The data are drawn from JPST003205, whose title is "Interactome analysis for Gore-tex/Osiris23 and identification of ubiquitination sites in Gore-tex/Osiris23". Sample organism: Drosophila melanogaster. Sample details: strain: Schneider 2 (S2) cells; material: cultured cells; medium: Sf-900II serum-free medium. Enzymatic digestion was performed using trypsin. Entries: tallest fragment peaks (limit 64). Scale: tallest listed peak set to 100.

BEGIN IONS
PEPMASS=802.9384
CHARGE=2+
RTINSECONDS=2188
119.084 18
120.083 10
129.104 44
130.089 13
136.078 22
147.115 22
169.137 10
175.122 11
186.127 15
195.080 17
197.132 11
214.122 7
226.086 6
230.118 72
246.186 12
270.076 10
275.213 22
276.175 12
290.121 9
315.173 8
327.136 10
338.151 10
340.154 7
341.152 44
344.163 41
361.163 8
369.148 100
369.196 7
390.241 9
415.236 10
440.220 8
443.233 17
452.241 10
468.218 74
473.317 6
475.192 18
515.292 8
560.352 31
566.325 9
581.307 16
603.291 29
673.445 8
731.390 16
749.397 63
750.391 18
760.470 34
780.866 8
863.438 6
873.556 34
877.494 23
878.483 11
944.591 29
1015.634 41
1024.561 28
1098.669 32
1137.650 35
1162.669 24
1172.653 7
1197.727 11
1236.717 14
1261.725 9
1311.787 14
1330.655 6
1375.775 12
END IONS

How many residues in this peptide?
Length: 15 residues.

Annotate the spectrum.
147.115 is y1; 246.186 is y2; 473.317 is y4; 560.352 is y5; 760.470 is y7; 873.556 is y8; 944.591 is y9; 1015.634 is y10; 1162.669 is y11; 1375.775 is y13; 230.118 is b2; 344.163 is b3; 443.233 is b4; 129.104 is y1-H2O; 130.089 is y1-NH3; 1098.669 is y11-CH4SO; 1311.787 is y13-CH4SO; 327.136 is b3-NH3; 415.236 is a4; 290.121 is int M(ox)AA; 315.173 is int ISN; 361.163 is int NVM(ox)

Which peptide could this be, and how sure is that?
TQNVM(ox)AALSISNIVK
Confidence: very strong, 99%

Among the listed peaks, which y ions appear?
y1, y2, y4, y5, y7, y8, y9, y10, y11 and y13.

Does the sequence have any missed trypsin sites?
Zero.

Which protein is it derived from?
T-complex protein 1 subunit alpha (CCT1, P12613), residues 22 to 36.